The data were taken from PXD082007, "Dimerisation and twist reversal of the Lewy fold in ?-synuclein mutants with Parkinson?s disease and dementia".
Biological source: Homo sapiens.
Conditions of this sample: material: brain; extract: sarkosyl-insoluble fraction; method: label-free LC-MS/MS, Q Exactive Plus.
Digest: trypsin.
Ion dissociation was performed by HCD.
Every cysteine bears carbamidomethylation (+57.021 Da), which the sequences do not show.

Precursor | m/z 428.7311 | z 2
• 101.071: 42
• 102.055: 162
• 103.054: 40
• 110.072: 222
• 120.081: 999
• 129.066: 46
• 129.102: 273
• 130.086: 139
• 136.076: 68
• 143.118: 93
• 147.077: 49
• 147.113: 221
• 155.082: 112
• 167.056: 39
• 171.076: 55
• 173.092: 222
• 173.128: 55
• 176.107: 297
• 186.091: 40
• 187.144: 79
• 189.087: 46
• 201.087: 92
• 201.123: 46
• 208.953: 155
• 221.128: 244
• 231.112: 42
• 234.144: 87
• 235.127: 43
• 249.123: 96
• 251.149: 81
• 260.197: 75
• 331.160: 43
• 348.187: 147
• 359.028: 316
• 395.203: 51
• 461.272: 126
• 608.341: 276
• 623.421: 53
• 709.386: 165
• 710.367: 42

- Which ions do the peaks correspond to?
  120.081: F immonium; 129.102: y1-H2O; 130.086: y1-NH3; 147.113: y1; 221.128: a2; 231.112: b2-H2O; 234.144: y2; 249.123: b2; 331.160: y3-NH3; 348.187: y3; 461.272: y4; 608.341: y5; 709.386: y6

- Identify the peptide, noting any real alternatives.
  FTFLNSK - 99%

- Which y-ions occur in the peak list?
  y1, y2, y3, y4, y5 and y6.

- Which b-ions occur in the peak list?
  b2.